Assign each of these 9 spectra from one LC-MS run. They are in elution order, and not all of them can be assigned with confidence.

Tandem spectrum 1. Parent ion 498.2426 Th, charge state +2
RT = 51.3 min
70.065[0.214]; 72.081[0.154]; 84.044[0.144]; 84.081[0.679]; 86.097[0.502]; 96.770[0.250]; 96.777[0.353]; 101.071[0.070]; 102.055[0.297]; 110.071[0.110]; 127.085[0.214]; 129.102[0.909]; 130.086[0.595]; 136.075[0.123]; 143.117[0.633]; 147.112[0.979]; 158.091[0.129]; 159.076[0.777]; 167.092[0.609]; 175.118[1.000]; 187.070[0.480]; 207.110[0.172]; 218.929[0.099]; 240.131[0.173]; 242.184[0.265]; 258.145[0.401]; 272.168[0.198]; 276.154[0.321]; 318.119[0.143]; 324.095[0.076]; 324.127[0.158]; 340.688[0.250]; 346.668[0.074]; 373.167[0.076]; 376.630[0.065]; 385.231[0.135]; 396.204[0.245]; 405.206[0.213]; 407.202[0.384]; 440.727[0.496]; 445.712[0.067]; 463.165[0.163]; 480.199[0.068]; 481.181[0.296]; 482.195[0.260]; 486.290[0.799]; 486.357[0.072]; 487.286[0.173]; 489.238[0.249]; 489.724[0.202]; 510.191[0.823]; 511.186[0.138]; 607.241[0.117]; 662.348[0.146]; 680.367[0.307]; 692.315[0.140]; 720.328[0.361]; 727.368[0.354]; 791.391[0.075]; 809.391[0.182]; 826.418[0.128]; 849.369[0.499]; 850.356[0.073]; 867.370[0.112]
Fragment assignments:
147.112: y1 +K
276.154: y2 +E
486.290: y4 +PI
680.367: y5 +H(+57.02)
340.688: y5++
405.206: y6++ +E
440.727: y7++ +A
187.070: b2 +DA
510.191: b4 +EH(+57.02)
607.241: b5 +P
720.328: b6 +I
849.369: b7 +E
129.102: y1-H2O
130.086: y1-NH3
258.145: y2-H2O
396.204: y6-H2O++
159.076: a2
482.195: a4
489.238: p-H2O++
489.724: p-NH3++
324.127: EH(+57.02) internal
70.065: immonium P
84.044: immonium E-H2O
84.081: immonium K-NH3
86.097: immonium L/I
102.055: immonium E
110.071: immonium H
Proposed sequence: DAEH(+57.02)PIEK
ID confidence: more likely than not, 75%
Measured neutral mass: 994.471 Da

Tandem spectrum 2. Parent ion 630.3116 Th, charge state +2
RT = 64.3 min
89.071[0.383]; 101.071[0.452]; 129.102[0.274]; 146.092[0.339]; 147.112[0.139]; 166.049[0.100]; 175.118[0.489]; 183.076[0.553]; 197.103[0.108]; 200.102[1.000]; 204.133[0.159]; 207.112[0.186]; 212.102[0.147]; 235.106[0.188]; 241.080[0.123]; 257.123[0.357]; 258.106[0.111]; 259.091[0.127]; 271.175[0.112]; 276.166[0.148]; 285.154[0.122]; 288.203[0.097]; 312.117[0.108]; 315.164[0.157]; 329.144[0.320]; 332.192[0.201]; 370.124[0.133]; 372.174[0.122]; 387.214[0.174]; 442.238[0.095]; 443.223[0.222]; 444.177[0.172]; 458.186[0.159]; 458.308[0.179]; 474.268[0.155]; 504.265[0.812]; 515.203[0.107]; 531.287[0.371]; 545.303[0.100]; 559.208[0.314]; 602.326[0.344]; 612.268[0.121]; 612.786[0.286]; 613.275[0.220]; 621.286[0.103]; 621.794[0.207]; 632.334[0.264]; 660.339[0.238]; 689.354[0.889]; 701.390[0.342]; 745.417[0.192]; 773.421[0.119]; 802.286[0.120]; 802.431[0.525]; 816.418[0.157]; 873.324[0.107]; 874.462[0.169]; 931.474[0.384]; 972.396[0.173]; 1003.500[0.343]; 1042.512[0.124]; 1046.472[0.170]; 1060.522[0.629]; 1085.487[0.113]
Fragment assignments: no ion series assigned
Proposed sequence: none found
Measured neutral mass: 1258.609 Da

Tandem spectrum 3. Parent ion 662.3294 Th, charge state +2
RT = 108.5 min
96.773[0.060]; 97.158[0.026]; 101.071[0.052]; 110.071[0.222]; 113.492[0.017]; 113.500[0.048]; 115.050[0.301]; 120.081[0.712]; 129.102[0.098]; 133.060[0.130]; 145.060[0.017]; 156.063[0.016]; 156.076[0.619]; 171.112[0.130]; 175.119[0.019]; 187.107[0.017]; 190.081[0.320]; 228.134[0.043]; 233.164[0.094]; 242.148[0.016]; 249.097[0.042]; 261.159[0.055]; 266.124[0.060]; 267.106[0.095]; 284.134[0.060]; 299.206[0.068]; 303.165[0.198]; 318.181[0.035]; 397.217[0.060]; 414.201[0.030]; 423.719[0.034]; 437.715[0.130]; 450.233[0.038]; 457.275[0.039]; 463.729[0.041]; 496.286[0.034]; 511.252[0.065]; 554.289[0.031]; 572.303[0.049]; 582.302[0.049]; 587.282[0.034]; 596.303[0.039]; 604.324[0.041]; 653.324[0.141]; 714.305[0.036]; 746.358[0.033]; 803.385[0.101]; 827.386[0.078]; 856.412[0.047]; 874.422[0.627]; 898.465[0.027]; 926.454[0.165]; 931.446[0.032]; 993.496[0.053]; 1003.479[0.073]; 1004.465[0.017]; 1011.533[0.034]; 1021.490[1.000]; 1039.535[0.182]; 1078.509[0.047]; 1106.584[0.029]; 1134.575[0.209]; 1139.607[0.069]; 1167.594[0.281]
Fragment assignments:
133.060: y2 +GG
190.081: y3 +G
303.165: y4 +I
450.233: y5 +F
299.206: b3 +KAV
457.275: b5 +SA
572.303: b6 +D
746.358: b8 +SS
803.385: b9 +G
874.422: b10 +A
437.715: b10++
1021.490: b11 +F
511.252: b11++
1134.575: b12 +I
596.303: b13++ +G
115.050: y2-H2O
554.289: b6-H2O
856.412: b10-H2O
1003.479: b11-H2O
1004.465: b11-NH3
993.496: a11
1106.584: a12
653.324: p-H2O++
145.060: SG internal
171.112: AV internal
187.107: VS internal
228.134: IGG internal
233.164: FI-CO internal
261.159: FI internal
318.181: FIG internal
120.081: immonium F
Proposed sequence: KAVSADSSGAFIGGG
ID confidence: almost certain, 99%
Chemical formula: C56H90N16O21
Measured neutral mass: 1322.644 Da
Specificity: one end was not made by the enzyme

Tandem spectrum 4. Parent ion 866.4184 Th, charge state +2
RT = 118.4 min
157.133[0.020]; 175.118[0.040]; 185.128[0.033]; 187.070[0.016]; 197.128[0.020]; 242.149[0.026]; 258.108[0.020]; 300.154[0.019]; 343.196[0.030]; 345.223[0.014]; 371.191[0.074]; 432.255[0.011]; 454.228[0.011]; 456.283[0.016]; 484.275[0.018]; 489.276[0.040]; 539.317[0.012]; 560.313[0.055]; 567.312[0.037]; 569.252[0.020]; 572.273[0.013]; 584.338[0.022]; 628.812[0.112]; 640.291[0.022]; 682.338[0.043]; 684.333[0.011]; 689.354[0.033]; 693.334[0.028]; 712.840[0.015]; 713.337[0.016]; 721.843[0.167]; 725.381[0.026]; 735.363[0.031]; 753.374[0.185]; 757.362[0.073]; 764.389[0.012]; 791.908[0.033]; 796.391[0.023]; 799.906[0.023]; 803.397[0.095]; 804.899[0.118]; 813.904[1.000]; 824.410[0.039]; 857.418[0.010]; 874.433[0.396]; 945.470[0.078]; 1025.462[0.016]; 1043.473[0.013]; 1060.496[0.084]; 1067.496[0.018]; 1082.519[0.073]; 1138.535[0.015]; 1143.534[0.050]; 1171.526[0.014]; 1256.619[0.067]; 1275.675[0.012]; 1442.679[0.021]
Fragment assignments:
175.118: y1 +R
345.223: y3 +AV
432.255: y4 +S
489.276: y5 +G
560.313: y6 +A
689.354: y7 +E
803.397: y8 +N
874.433: y9 +A
945.470: y10 +A
1060.496: y11 +D
185.128: b2 +LA
242.149: b3 +G
371.191: b4 +E
484.275: b5 +L
1043.473: b10
1025.462: b10-H2O
157.133: a2
343.196: a4
456.283: a5
857.418: p-H2O++
258.108: AGE internal
300.154: GEL internal
Proposed sequence: LAGELM(+57.02)DAANEAGSAVR
ID confidence: more likely than not, 75%
Measured neutral mass: 1730.822 Da

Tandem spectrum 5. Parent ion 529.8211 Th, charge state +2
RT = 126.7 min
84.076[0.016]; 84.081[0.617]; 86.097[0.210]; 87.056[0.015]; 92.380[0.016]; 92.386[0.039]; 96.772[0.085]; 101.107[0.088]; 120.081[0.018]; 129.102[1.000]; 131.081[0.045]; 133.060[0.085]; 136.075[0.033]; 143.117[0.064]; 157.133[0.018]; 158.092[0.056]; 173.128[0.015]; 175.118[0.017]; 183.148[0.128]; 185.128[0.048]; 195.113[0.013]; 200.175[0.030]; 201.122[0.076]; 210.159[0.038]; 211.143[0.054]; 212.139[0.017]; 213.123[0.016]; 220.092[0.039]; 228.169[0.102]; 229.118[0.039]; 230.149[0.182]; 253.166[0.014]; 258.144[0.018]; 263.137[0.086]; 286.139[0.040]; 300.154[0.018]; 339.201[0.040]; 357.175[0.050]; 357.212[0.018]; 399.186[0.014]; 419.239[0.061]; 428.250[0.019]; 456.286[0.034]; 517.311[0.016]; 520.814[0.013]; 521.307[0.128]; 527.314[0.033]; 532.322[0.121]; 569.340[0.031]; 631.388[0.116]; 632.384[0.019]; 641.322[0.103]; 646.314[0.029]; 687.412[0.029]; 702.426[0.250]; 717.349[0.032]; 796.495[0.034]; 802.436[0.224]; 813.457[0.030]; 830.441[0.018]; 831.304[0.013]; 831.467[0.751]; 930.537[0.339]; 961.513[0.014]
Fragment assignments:
263.137: y2 +PF
419.239: y3 +R
631.388: y5 +IV
702.426: y6 +A
831.467: y7 +E
930.537: y8 +V
228.169: b2 +KV
357.212: b3 +E
428.250: b4 +A
796.495: b7 +IVR
813.457: y7-H2O
210.159: b2-H2O
211.143: b2-NH3
339.201: b3-H2O
101.107: a1
200.175: a2
520.814: p-H2O++
521.307: p-NH3++
157.133: AI-CO internal
185.128: AI internal
201.122: VE-CO internal
229.118: VE internal
300.154: VEA internal
84.081: immonium K-NH3
86.097: immonium L/I
120.081: immonium F
Proposed sequence: KVEAIVRPF
ID confidence: highly likely, 90%
Other candidates: KVEAVIRPF - less likely, 10%
Chemical formula: C50H83N13O12
Measured neutral mass: 1057.628 Da
Specificity: one end was not made by the enzyme

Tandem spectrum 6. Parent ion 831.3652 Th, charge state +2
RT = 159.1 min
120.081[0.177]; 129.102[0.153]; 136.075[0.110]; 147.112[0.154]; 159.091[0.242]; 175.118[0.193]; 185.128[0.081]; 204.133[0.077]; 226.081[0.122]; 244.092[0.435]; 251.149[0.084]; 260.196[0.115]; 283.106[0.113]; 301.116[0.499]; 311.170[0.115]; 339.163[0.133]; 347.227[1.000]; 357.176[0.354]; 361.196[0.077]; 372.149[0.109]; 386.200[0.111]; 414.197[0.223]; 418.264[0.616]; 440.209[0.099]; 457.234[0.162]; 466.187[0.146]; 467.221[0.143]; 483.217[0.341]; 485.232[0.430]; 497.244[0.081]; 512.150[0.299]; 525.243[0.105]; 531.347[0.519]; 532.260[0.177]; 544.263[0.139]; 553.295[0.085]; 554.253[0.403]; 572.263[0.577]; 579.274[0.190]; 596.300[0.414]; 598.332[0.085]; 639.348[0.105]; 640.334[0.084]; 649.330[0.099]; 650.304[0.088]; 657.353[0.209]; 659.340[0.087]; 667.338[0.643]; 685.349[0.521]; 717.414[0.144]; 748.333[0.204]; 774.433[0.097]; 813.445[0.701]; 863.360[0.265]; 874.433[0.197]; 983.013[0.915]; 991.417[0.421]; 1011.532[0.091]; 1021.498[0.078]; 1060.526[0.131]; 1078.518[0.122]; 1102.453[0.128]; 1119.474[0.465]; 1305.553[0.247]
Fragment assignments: no ion series assigned
Proposed sequence: not identified
Measured neutral mass: 1660.716 Da

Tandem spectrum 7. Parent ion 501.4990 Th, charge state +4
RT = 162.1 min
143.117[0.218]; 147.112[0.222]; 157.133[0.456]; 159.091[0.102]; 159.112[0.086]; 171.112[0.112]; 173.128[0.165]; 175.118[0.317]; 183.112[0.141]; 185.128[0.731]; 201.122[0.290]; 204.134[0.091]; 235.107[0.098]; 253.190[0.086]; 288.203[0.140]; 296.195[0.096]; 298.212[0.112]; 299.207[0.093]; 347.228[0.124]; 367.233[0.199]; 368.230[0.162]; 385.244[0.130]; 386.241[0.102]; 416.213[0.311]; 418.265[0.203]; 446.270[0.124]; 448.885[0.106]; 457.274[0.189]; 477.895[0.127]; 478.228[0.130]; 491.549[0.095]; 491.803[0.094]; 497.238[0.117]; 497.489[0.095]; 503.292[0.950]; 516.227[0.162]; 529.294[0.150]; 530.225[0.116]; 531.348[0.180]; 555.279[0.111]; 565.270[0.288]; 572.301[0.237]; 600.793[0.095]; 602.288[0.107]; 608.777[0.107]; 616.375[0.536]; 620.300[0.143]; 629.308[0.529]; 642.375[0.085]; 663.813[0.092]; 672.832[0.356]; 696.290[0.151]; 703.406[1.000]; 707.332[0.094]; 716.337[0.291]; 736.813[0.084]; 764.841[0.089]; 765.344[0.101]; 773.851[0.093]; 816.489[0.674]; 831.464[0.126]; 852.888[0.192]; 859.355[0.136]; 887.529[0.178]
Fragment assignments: no ion series assigned
Proposed sequence: unidentified
Measured neutral mass: 2001.967 Da

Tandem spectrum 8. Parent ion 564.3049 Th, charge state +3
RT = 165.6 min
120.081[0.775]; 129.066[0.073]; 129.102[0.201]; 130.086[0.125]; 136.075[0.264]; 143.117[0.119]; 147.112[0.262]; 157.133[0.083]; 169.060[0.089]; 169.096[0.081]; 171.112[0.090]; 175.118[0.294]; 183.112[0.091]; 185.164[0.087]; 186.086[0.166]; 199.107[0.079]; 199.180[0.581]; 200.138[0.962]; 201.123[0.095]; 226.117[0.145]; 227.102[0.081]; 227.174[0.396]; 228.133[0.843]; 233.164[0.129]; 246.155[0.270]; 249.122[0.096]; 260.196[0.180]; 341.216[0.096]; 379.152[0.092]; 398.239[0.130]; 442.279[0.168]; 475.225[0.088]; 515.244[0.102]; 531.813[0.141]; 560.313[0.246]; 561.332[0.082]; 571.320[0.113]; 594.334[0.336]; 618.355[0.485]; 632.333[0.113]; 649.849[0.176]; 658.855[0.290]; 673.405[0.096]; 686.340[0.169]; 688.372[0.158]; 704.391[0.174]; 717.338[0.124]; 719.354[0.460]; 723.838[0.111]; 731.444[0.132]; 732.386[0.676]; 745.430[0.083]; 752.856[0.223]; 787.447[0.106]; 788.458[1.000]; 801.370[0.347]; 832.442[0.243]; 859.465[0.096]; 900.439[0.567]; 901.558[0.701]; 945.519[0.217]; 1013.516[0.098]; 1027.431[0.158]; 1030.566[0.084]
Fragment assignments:
147.112: y1 +K
260.196: y2 +I
719.354: y6
832.442: y7 +L
945.519: y8 +L
658.855: y11++ +EGK(+57.02)
732.386: y12++ +F
228.133: b3 +GGL
859.465: b8
129.102: y1-H2O
130.086: y1-NH3
649.849: y11-H2O++
200.138: a3
120.081: immonium F
Proposed sequence: GGLFEGK(+57.02)LLSQDEIK
ID confidence: more likely than not, 70%
Measured neutral mass: 1689.893 Da

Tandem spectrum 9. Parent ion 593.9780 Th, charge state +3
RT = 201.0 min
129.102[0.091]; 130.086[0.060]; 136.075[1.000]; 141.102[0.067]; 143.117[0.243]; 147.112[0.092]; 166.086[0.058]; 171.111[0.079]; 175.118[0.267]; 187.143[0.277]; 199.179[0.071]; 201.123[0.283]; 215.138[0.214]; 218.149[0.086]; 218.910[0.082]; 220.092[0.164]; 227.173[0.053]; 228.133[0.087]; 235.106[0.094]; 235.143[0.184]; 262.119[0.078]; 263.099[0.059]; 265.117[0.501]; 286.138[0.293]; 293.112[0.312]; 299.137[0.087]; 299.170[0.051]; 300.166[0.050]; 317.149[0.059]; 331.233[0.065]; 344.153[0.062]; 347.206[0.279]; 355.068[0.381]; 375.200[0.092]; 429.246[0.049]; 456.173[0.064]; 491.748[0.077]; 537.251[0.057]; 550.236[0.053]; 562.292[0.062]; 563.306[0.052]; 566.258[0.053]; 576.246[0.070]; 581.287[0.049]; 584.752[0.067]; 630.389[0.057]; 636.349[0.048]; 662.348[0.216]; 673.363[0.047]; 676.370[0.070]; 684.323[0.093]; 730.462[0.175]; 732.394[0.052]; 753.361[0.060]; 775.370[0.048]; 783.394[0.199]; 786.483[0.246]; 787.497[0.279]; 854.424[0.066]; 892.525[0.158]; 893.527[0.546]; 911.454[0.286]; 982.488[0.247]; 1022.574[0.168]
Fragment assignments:
147.112: y1 +K
684.323: y5
783.394: y6 +V
854.424: y7 +A
911.454: y8 +G
982.488: y9 +A
491.748: y9++
662.348: y12++ +LDI
344.153: b4
129.102: y1-H2O
130.086: y1-NH3
Proposed sequence: AGNTLLDIAGAVEDH(+57.02)VK
ID confidence: less likely, 25%
Other candidates: AGNTLLDIAGAVE(+57.02)DHVK - less likely, 5%; AGNTLLDIAGAVED(+57.02)HVK - less likely, 5%
Measured neutral mass: 1778.912 Da

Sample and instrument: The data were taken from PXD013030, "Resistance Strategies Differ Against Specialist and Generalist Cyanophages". The study examines how naturally resistant marine Synechococcus cyanobacteria resist infection by specialist and generalist cyanophages, and whether resistance acts outside the cell (blocking entry) or inside it (arrest during infection). Proteomics was run on cyanobacterial cultures infected with cyanophages, plus an uninfected culture. Experimental condition: organism: Synechococcus; treatment: cyanophage infection. Digestion enzyme: trypsin. Instrument used: Q Exactive. Fragmentation used: HCD.